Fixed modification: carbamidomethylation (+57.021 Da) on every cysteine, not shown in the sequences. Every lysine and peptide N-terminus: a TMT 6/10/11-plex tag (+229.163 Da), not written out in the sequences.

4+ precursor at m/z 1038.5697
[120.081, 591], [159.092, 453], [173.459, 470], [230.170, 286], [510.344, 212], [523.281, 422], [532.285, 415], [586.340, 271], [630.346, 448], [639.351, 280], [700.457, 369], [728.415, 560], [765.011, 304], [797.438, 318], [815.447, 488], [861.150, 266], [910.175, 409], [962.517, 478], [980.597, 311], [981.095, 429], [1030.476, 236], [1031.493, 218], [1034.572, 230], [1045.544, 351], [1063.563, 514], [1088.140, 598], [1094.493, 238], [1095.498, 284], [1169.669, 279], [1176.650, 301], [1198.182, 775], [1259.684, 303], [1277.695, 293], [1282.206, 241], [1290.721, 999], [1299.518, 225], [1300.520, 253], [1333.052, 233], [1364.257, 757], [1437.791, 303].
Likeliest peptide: QIDAASFTLTFFGQGYSQGTGTDKNKPNIK, probability 0.99
Chemical formula: C176[13C]16H300N42[15N]4O55
Calculated monoisotopic mass: 4150.2510 Da
Intensity explained: 67%
Protein match: Saccharopine dehydrogenase-like oxidoreductase (SCCPDH, Q8NBX0)
Residues: 330-359
Stretches of unproven order: Q1-D3, G13-Q14, S17-Q18, G19-D23, K24-K26, P27-K30
Interpreted peaks:
[120.081, 591] <F immonium>, [159.092, 453] <?>, [173.459, 470] <?>, [230.170, 286] <intact tag>, [510.344, 212] <y7^3+>, [523.281, 422] <?>, [532.285, 415] <?>, [586.340, 271] <b3>, [630.346, 448] <?>, [639.351, 280] <?>, [700.457, 369] <y4>, [728.415, 560] <b5>, [765.011, 304] <y7^2+>, [797.438, 318] <b6-18>, [815.447, 488] <b6>, [861.150, 266] <?>, [910.175, 409] <?>, [962.517, 478] <b7>, [980.597, 311] <y12^2+>, [981.095, 429] <y12^2+ isotope>, [1030.476, 236] <?>, [1031.493, 218] <?>, [1034.572, 230] <?>, [1045.544, 351] <b8-18>, [1063.563, 514] <b8>, [1088.140, 598] <y14^2+>, [1094.493, 238] <?>, [1095.498, 284] <?>, [1169.669, 279] <y15^2+>, [1176.650, 301] <b9>, [1198.182, 775] <y16^2+>, [1259.684, 303] <b10-18>, [1277.695, 293] <b10>, [1282.206, 241] <y18-17^2+>, [1290.721, 999] <y18^2+>, [1299.518, 225] <?>, [1300.520, 253] <?>, [1333.052, 233] <?>, [1364.257, 757] <y19^2+>, [1437.791, 303] <y20^2+>.

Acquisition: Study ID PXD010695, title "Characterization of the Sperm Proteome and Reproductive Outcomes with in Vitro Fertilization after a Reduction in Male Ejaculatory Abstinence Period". Organism: Homo sapiens. The sample: material: sperm from semen; clinical group: normal. For digestion, trypsin was used. Fragmentation was carried out by HCD, with Orbitrap Fusion as the instrument.